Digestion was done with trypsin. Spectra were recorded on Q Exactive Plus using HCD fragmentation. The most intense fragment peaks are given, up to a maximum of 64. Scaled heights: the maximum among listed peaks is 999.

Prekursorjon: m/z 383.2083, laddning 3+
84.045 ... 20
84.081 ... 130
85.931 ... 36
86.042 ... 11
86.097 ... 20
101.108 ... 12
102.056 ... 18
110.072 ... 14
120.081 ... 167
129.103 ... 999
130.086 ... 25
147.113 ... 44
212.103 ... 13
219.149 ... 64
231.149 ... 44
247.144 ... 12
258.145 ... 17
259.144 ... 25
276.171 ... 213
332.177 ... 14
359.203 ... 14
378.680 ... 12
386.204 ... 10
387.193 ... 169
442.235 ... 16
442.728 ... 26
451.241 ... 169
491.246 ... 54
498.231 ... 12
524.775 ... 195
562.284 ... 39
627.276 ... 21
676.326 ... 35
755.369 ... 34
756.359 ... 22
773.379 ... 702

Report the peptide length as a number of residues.
It has 10 residues.

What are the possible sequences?
VFKPNASQEK
Confidence in the match: 0.99
Competing matches: nothing close

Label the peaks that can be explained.
84.045 -> Imm-E-H2O, 84.081 -> Imm-K-NH3, 101.108 -> Imm-K, 102.056 -> Imm-E, 120.081 -> Imm-F, 129.103 -> y1-H2O, 130.086 -> y1-NH3, 147.113 -> y1, 212.103 -> PN internal, 219.149 -> a2, 247.144 -> b2, 258.145 -> y2-H2O, 276.171 -> FK internal, 378.680 -> y7-NH3++, 386.204 -> y3-H2O, 387.193 -> y7++, 442.235 -> y8-H2O++, 442.728 -> y8-NH3++, 451.241 -> y8++, 491.246 -> y4, 498.231 -> PNASQ internal, 524.775 -> y9++, 562.284 -> y5, 627.276 -> PNASQE internal, 676.326 -> y6, 755.369 -> y7-H2O, 756.359 -> y7-NH3, 773.379 -> y7